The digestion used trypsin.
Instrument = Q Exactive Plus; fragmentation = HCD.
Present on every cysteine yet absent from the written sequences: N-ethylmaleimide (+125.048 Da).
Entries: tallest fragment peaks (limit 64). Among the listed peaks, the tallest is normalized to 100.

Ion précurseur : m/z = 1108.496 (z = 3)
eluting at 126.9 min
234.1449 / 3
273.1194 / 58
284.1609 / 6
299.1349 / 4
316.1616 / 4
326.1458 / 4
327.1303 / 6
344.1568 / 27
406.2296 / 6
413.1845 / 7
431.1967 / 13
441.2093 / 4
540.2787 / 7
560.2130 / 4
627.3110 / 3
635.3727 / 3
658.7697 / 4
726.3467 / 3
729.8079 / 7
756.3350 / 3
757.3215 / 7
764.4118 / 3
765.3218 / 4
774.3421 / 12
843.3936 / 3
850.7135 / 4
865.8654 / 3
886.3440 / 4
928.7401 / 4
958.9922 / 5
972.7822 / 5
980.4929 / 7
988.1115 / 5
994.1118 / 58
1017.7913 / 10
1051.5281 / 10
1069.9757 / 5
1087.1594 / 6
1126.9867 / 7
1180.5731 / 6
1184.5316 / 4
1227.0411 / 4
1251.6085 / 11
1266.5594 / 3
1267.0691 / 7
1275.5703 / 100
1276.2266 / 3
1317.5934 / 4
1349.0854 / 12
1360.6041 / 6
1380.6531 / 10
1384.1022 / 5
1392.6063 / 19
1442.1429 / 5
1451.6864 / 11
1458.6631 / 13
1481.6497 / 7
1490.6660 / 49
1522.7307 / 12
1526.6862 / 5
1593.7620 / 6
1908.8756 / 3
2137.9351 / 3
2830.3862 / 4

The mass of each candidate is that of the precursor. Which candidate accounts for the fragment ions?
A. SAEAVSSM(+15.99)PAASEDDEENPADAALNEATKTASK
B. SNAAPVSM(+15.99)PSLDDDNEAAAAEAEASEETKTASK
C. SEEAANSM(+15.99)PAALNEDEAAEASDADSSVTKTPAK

SNAAPVSM(+15.99)PSLDDDNEAAAAEAEASEETKTASK, candidate B.

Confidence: 99%
Annotated peaks: 1275.5703 -> y25²⁺; 273.1194 -> b3; 1490.6660 -> y29²⁺; 344.1568 -> b4; 1392.6063 -> y27²⁺; 431.1967 -> int(PVSM(+15.99)); 1458.6631 -> y29-CH4SO²⁺; 1522.7307 -> y15; 774.3421 -> b8; 1349.0854 -> y26²⁺; 1251.6085 -> y12; 1451.6864 -> y14; 1380.6531 -> y13; 1051.5281 -> y10; 1017.7913 -> y30³⁺; 980.4929 -> y9; 1481.6497 -> y29-H2O²⁺; 757.3215 -> b8-NH3; 540.2787 -> b6; 1267.0691 -> y25-NH3²⁺; 1126.9867 -> y22²⁺; 1180.5731 -> y11; 1360.6041 -> y27-CH4SO²⁺; 1087.1594 -> p-CH4SO³⁺; 284.1609 -> int(PVS); 406.2296 -> y4; 327.1303 -> b4-NH3; 1593.7620 -> y16; 1442.1429 -> y28²⁺; 1384.1022 -> y27-NH3²⁺; 1227.0411 -> y24²⁺; 326.1458 -> b4-H2O; 316.1616 -> a4; 441.2093 -> b5; 726.3467 -> y14²⁺; 2137.9351 -> y21; 234.1449 -> y2; 635.3727 -> y6; 627.3110 -> b7; 1266.5594 -> y25-H2O²⁺; 756.3350 -> b8-H2O; 764.4118 -> y7